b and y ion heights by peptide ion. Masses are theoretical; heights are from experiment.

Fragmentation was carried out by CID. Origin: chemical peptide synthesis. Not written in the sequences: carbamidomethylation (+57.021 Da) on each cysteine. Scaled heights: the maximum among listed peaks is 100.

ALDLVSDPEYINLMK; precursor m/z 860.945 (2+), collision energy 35
- 278.15 = 2 y2
- 300.16 = 9 b3
- 391.24 = 10 y3
- 413.24 = 13 b4
- 504.27 = 6 y8++
- 505.28 = 22 y4
- 512.31 = 35 b5
- 599.34 = 16 b6
- 605.29 = 7 y10++
- 618.36 = 49 y5
- 711.37 = 6 y12++
- 714.37 = 36 b7
- 781.43 = 8 y6
- 811.42 = 11 b8
- 825.43 = 14 y14++
- 910.47 = 6 y7
- 940.46 = 7 b9
- 1007.52 = 85 y8
- 1103.53 = 13 b10
- 1122.55 = 43 y9
- 1209.58 = 100 y10
- 1216.61 = 14 b11
- 1308.65 = 21 y11
- 1330.65 = 4 b12
- 1421.73 = 2 y12
- 1443.74 = 13 b13
- 1536.76 = 2 y13
- 1574.78 = 15 b14

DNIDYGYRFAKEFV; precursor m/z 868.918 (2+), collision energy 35
- 265.15 = 2 y2
- 343.16 = 5 b3
- 394.20 = 2 y3
- 458.19 = 10 b4
- 499.22 = 2 b8++
- 522.29 = 10 y4
- 530.28 = 1 y8++
- 572.76 = 1 b9++
- 593.33 = 6 y5
- 608.28 = 1 b10++
- 621.25 = 4 b5
- 640.33 = 49 y10++
- 672.32 = 4 b11++
- 678.27 = 3 b6
- 697.84 = 12 y11++
- 736.84 = 100 b12++
- 740.40 = 6 y6
- 754.38 = 11 y12++
- 810.38 = 54 b13++
- 811.40 = 67 y13++
- 841.34 = 7 b7
- 896.50 = 10 y7
- 997.44 = 15 b8
- 1059.56 = 7 y8
- 1116.58 = 27 y9
- 1144.51 = 11 b9
- 1215.54 = 45 b10
- 1279.65 = 26 y10
- 1343.64 = 24 b11
- 1394.67 = 15 y11
- 1472.68 = 5 b12
- 1507.76 = 1 y12
- 1621.80 = 1 y13

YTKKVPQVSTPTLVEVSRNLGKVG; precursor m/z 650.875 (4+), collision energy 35
- 197.11 = 2 b3++
- 207.46 = 1 b5+++
- 237.16 = 6 y5++
- 239.81 = 3 b6+++
- 248.49 = 1 y7+++
- 261.16 = 3 b4++
- 265.12 = 6 b2
- 294.18 = 2 y6++
- 303.20 = 2 y3
- 310.52 = 4 y9+++
- 315.52 = 2 b8+++
- 359.22 = 4 b6++
- 360.22 = 4 y4
- 372.23 = 2 y7++
- 378.22 = 2 b10+++
- 393.21 = 2 b3
- 410.57 = 2 b11+++
- 415.75 = 4 y8++
- 423.25 = 7 b7++
- 424.25 = 6 y12+++
- 444.25 = 2 b12+++
- 465.28 = 7 y9++
- 472.78 = 15 b8++
- 473.31 = 12 y5
- 490.29 = 21 y14+++
- 516.30 = 13 b9++
- 521.31 = 9 b4
- 523.97 = 7 y15+++
- 552.98 = 12 y16+++
- 566.82 = 23 b10++
- 579.34 = 10 y11++
- 586.00 = 7 y17+++
- 587.35 = 19 y6
- 615.35 = 7 b11++
- 620.38 = 37 b5
- 628.69 = 23 y18+++
- 686.40 = 9 y13++
- 710.06 = 17 b19+++
- 717.43 = 5 b6
- 722.41 = 34 b13++
- 734.93 = 100 y14++
- 736.76 = 15 y21+++
- 743.45 = 7 y7
- 747.76 = 9 b20+++
- 766.77 = 26 b21+++
- 771.95 = 11 b14++
- 779.46 = 32 y22+++
- 785.45 = 36 y15++
- 809.46 = 34 b22+++
- 813.14 = 16 y23+++
- 828.97 = 83 y16++
- 830.48 = 35 y8
- 836.47 = 19 b15++
- 842.49 = 8 b23+++
- 845.49 = 6 b7
- 878.50 = 36 y17++
- 929.52 = 8 b17++
- 929.55 = 8 y9
- 942.53 = 3 y18++
- 944.56 = 8 b8
- 991.06 = 10 y19++
- 1007.57 = 2 b18++
- 1031.59 = 4 b9
- 1040.59 = 10 y20++
- 1058.60 = 7 y10
- 1064.59 = 4 b19++
- 1104.64 = 3 y21++
- 1121.13 = 7 b20++
- 1132.64 = 8 b10
- 1149.64 = 7 b21++
- 1157.66 = 1 y11
- 1168.69 = 1 y22++
- 1213.69 = 1 b22++
- 1219.21 = 1 y23++
- 1270.75 = 1 y12
- 1371.80 = 1 y13
- 1443.82 = 1 b13
- 1569.90 = 1 y15

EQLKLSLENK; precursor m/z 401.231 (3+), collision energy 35
- 147.11 = 2 y1
- 195.60 = 1 y3++
- 250.15 = 1 b4++
- 252.14 = 10 y4++
- 258.11 = 1 b2
- 261.16 = 5 y2
- 295.66 = 17 y5++
- 306.69 = 1 b5++
- 350.21 = 1 b6++
- 352.20 = 32 y6++
- 371.19 = 2 b3
- 390.20 = 41 y3
- 416.25 = 100 y7++
- 471.27 = 1 b8++
- 472.79 = 37 y8++
- 499.29 = 1 b4
- 503.28 = 46 y4
- 528.29 = 2 b9++
- 536.82 = 3 y9++
- 590.31 = 19 y5
- 612.37 = 1 b5
- 699.40 = 3 b6
- 703.40 = 2 y6
- 831.49 = 1 y7
- 941.53 = 1 b8

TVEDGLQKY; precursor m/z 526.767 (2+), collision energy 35
- 182.08 = 11 y1
- 201.12 = 27 b2
- 276.16 = 1 y4++
- 304.67 = 1 y5++
- 310.18 = 16 y2
- 330.17 = 5 b3
- 362.19 = 1 y6++
- 426.71 = 7 y7++
- 436.23 = 13 b8++
- 438.23 = 7 y3
- 445.19 = 4 b4
- 476.24 = 2 y8++
- 502.21 = 1 b5
- 551.32 = 2 y4
- 608.34 = 8 y5
- 615.30 = 6 b6
- 723.37 = 17 y6
- 743.36 = 18 b7
- 852.41 = 100 y7
- 871.45 = 28 b8
- 951.48 = 1 y8

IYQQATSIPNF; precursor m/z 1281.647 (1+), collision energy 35
- 377.18 = 1 y3
- 405.21 = 1 b3
- 490.27 = 1 y4
- 533.27 = 1 b4
- 577.30 = 1 y5
- 604.31 = 3 b5
- 678.35 = 1 y6
- 705.36 = 4 b6
- 749.38 = 1 y7
- 792.39 = 7 b7
- 877.44 = 4 y8
- 905.47 = 100 b8
- 1002.53 = 1 b9
- 1005.50 = 1 y9
- 1116.57 = 1 b10
- 1168.56 = 1 y10

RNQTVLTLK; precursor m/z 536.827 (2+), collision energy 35
- 250.63 = 1 b4++
- 260.20 = 25 y2
- 271.15 = 2 b2
- 300.17 = 2 b5++
- 356.71 = 5 b6++
- 361.24 = 32 y3
- 399.21 = 6 b3
- 407.23 = 18 b7++
- 458.78 = 1 y8++
- 463.77 = 1 b8++
- 474.33 = 21 y4
- 500.26 = 9 b4
- 573.40 = 3 y5
- 599.33 = 48 b5
- 674.44 = 2 y6
- 712.41 = 75 b6
- 802.50 = 2 y7
- 813.46 = 94 b7
- 916.55 = 9 y8
- 926.54 = 100 b8

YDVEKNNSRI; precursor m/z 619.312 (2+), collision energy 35
- 279.10 = 21 b2
- 288.20 = 2 y2
- 302.16 = 1 y5++
- 318.16 = 1 b5++
- 366.21 = 16 y6++
- 375.18 = 7 b6++
- 375.24 = 7 y3
- 378.17 = 12 b3
- 430.73 = 9 y7++
- 480.27 = 100 y8++
- 489.28 = 18 y4
- 507.21 = 12 b4
- 537.78 = 29 y9++
- 553.76 = 23 b9++
- 603.32 = 67 y5
- 635.30 = 2 b5
- 731.42 = 58 y6
- 749.35 = 5 b6
- 860.46 = 42 y7
- 863.39 = 3 b7
- 950.42 = 1 b8
- 959.53 = 9 y8
- 1074.55 = 1 y9
- 1106.52 = 1 b9

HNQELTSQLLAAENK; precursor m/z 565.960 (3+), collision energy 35
- 190.59 = 1 b3++
- 231.12 = 1 y4++
- 252.11 = 1 b2
- 255.11 = 1 b4++
- 261.16 = 11 y2
- 266.64 = 1 y5++
- 311.65 = 2 b5++
- 323.18 = 6 y6++
- 362.17 = 11 b6++
- 380.17 = 7 b3
- 390.20 = 31 y3
- 405.69 = 5 b7++
- 443.75 = 7 y8++
- 461.24 = 79 y4
- 487.27 = 3 y9++
- 509.21 = 6 b4
- 526.26 = 100 b9++
- 532.27 = 87 y5
- 537.79 = 4 y10++
- 582.80 = 65 b10++
- 594.34 = 1 y11++
- 618.32 = 82 b11++
- 622.29 = 14 b5
- 645.36 = 95 y6
- 653.84 = 50 b12++
- 718.36 = 32 b13++
- 722.89 = 1 y13++
- 723.34 = 16 b6
- 758.44 = 23 y7
- 779.91 = 1 y14++
- 810.37 = 4 b7
- 886.50 = 6 y8
- 938.43 = 22 b8
- 973.53 = 2 y9
- 1051.52 = 11 b9
- 1074.58 = 1 y10
- 1164.60 = 2 b10
- 1235.64 = 1 b11
- 1306.68 = 1 b12

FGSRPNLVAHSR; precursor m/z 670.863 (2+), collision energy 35
- 205.10 = 1 b2
- 262.15 = 4 y2
- 292.13 = 2 b3
- 330.17 = 1 b6++
- 398.72 = 1 y7++
- 399.21 = 6 y3
- 436.24 = 1 b8++
- 447.25 = 6 y8++
- 448.23 = 30 b4
- 470.25 = 16 y4
- 525.30 = 5 y9++
- 540.29 = 12 b10++
- 545.28 = 1 b5
- 568.82 = 3 y10++
- 569.32 = 17 y5
- 583.81 = 17 b11++
- 597.33 = 3 y11++
- 659.33 = 7 b6
- 682.40 = 7 y6
- 772.41 = 4 b7
- 796.44 = 6 y7
- 871.48 = 17 b8
- 893.50 = 100 y8
- 942.52 = 33 b9
- 1079.57 = 11 b10
- 1136.63 = 3 y10
- 1166.61 = 14 b11

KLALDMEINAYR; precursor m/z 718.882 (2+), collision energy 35
- 242.19 = 5 b2
- 313.22 = 7 b3
- 338.18 = 7 y2
- 383.20 = 4 y6++
- 401.21 = 2 b7++
- 409.22 = 17 y3
- 426.31 = 16 b4
- 448.72 = 1 y7++
- 506.23 = 3 y8++
- 523.26 = 34 y4
- 541.33 = 31 b5
- 550.29 = 2 b10++
- 562.77 = 3 y9++
- 598.29 = 4 y10++
- 631.83 = 2 b11++
- 636.35 = 45 y5
- 672.37 = 14 b6
- 765.39 = 39 y6
- 801.42 = 14 b7
- 896.43 = 93 y7
- 914.50 = 12 b8
- 1011.46 = 99 y8
- 1028.54 = 6 b9
- 1099.58 = 8 b10
- 1124.54 = 51 y9
- 1195.58 = 100 y10
- 1262.64 = 9 b11
- 1308.66 = 42 y11

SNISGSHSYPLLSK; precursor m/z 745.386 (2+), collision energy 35
- 202.08 = 1 b2
- 234.14 = 14 y2
- 315.17 = 6 b3
- 342.16 = 1 b7++
- 347.23 = 16 y3
- 402.20 = 6 b4
- 404.23 = 1 y7++
- 459.22 = 2 b5
- 460.31 = 5 y4
- 467.21 = 1 b9++
- 472.76 = 6 y8++
- 515.73 = 2 b10++
- 516.28 = 4 y9++
- 544.79 = 11 y10++
- 546.25 = 5 b6
- 557.37 = 100 y5
- 572.28 = 3 b11++
- 588.31 = 70 y11++
- 628.82 = 5 b12++
- 644.85 = 69 y12++
- 672.33 = 5 b13++
- 683.31 = 24 b7
- 701.87 = 9 y13++
- 720.43 = 34 y6
- 770.34 = 24 b8
- 807.46 = 62 y7
- 933.41 = 69 b9
- 944.52 = 59 y8
- 1030.46 = 5 b10
- 1031.55 = 29 y9
- 1088.57 = 62 y10
- 1143.54 = 32 b11
- 1175.61 = 71 y11
- 1256.63 = 69 b12
- 1288.69 = 6 y12
- 1343.66 = 16 b13
- 1402.73 = 1 y13

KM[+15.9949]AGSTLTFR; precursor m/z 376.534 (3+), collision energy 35
- 161.60 = 1 y2++
- 175.12 = 4 y1
- 202.60 = 1 b4++
- 212.12 = 15 y3++
- 246.12 = 1 b5++
- 268.66 = 18 y4++
- 276.14 = 2 b2
- 296.64 = 6 b6++
- 319.19 = 6 y5++
- 322.19 = 18 y2
- 347.17 = 1 b3
- 353.18 = 95 b7++
- 362.70 = 3 y6++
- 391.21 = 1 y7++
- 403.71 = 31 b8++
- 404.20 = 31 b4
- 423.24 = 100 y3
- 426.73 = 3 y8++
- 477.24 = 9 b9++
- 491.23 = 18 b5
- 500.25 = 10 y9++
- 536.32 = 13 y4
- 592.28 = 21 b6
- 637.37 = 1 y5
- 705.36 = 7 b7
- 724.40 = 1 y6
- 852.46 = 1 y8